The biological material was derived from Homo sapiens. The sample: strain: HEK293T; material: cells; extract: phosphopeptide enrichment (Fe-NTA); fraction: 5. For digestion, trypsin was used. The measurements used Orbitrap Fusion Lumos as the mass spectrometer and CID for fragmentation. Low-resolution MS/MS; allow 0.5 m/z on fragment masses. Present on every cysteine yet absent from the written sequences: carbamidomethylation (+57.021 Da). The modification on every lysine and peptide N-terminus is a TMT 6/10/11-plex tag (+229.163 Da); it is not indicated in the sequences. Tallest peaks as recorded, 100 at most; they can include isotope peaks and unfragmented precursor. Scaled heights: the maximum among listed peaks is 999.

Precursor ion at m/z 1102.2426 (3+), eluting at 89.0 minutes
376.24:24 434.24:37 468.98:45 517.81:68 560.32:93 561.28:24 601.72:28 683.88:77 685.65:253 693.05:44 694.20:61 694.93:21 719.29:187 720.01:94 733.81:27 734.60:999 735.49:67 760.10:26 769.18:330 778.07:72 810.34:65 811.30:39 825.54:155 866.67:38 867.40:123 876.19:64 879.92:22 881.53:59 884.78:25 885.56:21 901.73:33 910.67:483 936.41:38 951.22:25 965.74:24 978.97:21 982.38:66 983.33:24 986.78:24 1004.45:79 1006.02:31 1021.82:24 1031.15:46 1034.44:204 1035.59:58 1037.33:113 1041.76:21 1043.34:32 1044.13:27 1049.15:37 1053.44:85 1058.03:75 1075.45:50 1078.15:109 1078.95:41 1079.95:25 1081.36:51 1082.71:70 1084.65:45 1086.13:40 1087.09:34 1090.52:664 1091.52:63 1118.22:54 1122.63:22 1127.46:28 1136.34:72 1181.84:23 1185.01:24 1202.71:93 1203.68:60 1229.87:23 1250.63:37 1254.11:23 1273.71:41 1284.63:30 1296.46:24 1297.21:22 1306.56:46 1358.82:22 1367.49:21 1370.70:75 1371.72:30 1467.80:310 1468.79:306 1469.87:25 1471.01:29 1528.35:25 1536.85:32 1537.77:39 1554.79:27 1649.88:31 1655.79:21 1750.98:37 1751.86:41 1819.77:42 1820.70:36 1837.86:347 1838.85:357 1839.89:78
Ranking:
* EQPPAETPTDAAVLTSPPAPAPPVT[Phospho]PSK (high)
Formula: C139[13C]8H237N32[15N]2O49P; Calculated mass: 3303.7045 Da; Precursor error: +0.4 ppm; Share of listed intensity explained: 52%; Cleavages seen: 11 of 27; Taxon: Homo sapiens; Observed mass: 3303.706 Da
Identified fragments: 376.24 y1; 560.32 y3; 561.28 y3 isotope; 685.65 y12-H3PO4²⁺ or y11²⁺; 719.29 b12²⁺; 734.60 y12²⁺; 825.54 b14²⁺; 867.40 b15-H2O²⁺ or b15-NH3²⁺; 881.53 b6; 910.67 b16-H2O²⁺; 982.38 b7; 983.33 b7 isotope; 1034.44 y7; 1035.59 y7 isotope; 1202.71 y9; 1203.68 y9 isotope; 1370.70 y11; 1371.72 y11 isotope; 1467.80 y12; 1468.79 y12 isotope; 1537.77 y13-NH3; 1554.79 y13; 1649.88 b14; 1655.79 y14; 1837.86 b16; 1838.85 b16 isotope